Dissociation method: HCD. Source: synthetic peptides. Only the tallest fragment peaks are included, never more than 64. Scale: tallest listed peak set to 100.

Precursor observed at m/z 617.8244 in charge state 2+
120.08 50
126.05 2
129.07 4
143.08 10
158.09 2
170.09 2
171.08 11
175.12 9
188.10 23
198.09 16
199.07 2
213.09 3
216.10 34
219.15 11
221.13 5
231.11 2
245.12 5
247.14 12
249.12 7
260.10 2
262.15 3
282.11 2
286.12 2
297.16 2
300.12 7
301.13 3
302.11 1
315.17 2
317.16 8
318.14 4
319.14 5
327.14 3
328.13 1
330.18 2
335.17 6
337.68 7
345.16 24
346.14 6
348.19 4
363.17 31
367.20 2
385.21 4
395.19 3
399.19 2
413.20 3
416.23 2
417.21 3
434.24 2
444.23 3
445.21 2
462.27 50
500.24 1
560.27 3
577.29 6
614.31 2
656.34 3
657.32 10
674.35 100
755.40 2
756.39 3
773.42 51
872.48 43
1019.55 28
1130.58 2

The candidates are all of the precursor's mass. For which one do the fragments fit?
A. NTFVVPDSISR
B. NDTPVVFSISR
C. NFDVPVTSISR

Candidate A. b and y ions matched: 11 for A, 3 for B and 3 for C.

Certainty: almost certain
Assigned peaks: 175.12 is y1, 262.15 is y2, 462.27 is y4, 577.29 is y5, 674.35 is y6, 337.68 is y6(2+), 773.42 is y7, 872.48 is y8, 1019.55 is y9, 216.10 is b2, 363.17 is b3, 158.09 is y1-NH3, 245.12 is y2-NH3, 560.27 is y5-NH3, 656.34 is y6-H2O, 657.32 is y6-NH3, 755.40 is y7-H2O, 756.39 is y7-NH3, 198.09 is b2-H2O, 199.07 is b2-NH3, 345.16 is b3-H2O, 346.14 is b3-NH3, 444.23 is b4-H2O, 188.10 is a2, 335.17 is a3, 213.09 is int(PD), 219.15 is int(FV-CO), 221.13 is int(TF-CO), 231.11 is int(TF-H2O), 247.14 is int(FV), 249.12 is int(TF), 282.11 is int(PDS-H2O), 300.12 is int(PDS), 330.18 is int(TFV-H2O), 348.19 is int(TFV), 413.20 is int(PDSI), 500.24 is int(PDSIS), 120.08 is imm F